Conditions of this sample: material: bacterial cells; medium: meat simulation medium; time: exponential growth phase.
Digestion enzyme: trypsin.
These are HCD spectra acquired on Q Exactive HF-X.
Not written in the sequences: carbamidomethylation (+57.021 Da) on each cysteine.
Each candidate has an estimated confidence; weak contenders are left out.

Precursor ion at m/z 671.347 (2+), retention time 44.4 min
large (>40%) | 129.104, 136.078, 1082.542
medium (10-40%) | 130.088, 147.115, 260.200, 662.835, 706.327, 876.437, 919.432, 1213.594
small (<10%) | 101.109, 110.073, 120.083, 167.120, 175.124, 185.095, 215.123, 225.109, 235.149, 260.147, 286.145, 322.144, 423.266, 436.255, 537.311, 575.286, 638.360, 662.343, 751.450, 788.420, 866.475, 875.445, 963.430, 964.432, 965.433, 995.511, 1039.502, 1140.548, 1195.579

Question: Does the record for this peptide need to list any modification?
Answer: No, none.

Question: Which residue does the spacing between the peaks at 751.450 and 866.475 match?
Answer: Gap 115.025: aspartate (D), residue mass 115.027.

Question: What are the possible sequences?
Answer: {"KMSEDLTNYLK": "99%"}

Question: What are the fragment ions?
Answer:
101.109,a1
129.104,y1-H2O
130.088,y1-NH3
136.078,imm(Y)
147.115,y1
260.147,b2
260.200,y2
423.266,y3
537.311,y4
638.360,y5
662.343,precursor-H2O(2+)
662.835,precursor-NH3(2+)
751.450,y6
866.475,y7
919.432,b8
995.511,y8
1082.542,y9
1195.579,b10
1213.594,y10
Probable second peptide in the scan: TTTYGIMGVEDR [z=2] - y5 575.286, y6 706.327, y8 876.437, y9 1039.502, y10 1140.548